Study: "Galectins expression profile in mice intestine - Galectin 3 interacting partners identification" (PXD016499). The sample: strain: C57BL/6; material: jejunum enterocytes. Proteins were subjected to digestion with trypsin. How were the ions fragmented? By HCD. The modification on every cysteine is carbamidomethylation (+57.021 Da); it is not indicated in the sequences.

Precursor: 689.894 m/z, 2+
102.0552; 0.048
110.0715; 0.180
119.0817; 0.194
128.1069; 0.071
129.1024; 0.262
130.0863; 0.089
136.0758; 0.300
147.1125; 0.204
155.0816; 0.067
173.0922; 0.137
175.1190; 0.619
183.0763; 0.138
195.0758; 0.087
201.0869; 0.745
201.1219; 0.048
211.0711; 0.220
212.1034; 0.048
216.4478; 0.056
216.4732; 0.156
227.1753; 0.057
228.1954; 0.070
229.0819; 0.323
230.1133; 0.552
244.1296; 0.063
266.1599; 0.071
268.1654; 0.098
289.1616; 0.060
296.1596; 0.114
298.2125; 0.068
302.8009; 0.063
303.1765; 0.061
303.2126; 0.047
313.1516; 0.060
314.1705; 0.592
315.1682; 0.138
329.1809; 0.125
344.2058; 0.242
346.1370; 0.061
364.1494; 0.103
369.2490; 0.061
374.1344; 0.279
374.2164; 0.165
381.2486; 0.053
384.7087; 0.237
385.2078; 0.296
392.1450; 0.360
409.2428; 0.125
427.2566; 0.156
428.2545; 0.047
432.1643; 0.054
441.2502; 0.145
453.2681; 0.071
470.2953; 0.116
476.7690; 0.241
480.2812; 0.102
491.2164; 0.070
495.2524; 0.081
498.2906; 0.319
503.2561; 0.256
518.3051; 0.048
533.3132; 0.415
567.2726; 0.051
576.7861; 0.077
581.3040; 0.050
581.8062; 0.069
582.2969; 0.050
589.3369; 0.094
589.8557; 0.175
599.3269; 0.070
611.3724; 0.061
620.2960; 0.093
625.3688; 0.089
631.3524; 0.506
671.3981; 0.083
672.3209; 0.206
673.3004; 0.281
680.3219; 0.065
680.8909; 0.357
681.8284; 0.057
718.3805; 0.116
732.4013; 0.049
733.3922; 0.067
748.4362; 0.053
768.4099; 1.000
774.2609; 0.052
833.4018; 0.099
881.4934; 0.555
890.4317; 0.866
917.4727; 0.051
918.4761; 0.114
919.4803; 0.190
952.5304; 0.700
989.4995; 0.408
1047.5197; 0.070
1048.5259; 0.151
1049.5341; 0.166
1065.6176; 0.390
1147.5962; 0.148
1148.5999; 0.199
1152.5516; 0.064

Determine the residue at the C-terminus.
Arginine, i.e. R.

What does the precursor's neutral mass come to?
By the relation M = (m/z − 1.00728) × 2, M is 1377.773 Da.

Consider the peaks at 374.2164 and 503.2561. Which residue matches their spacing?
Observed difference: 129.0397. Matching residue: glutamate (E). Residue mass: 129.0426.

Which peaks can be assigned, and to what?
175.1190 -> y1, 303.1765 -> y2, 374.2164 -> y3, 503.2561 -> y4, 631.3524 -> y5, 768.4099 -> y6, 384.7087 -> y6 2+, 881.4934 -> y7, 441.2502 -> y7 2+, 952.5304 -> y8, 476.7690 -> y8 2+, 1065.6176 -> y9, 533.3132 -> y9 2+, 589.8557 -> y10 2+, 625.3688 -> y11 2+, 201.0869 -> b2, 314.1705 -> b3, 427.2566 -> b4, 498.2906 -> b5, 611.3724 -> b6, 748.4362 -> b7, 183.0763 -> b2-H2O, 296.1596 -> b3-H2O, 409.2428 -> b4-H2O, 480.2812 -> b5-H2O, 102.0552 -> a1, 173.0922 -> a2, 470.2953 -> a5, 680.8909 -> parent-H2O 2+, 227.1753 -> internal-IL, 266.1599 -> internal-HK, 298.2125 -> internal-AIL, 329.1809 -> internal-KEA, 369.2490 -> internal-AILA, 110.0715 -> imm. H

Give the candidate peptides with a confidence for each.
EAILAIHKEAQR
Match probability: 99%

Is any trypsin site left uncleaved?
1, on the C-terminal side of K8.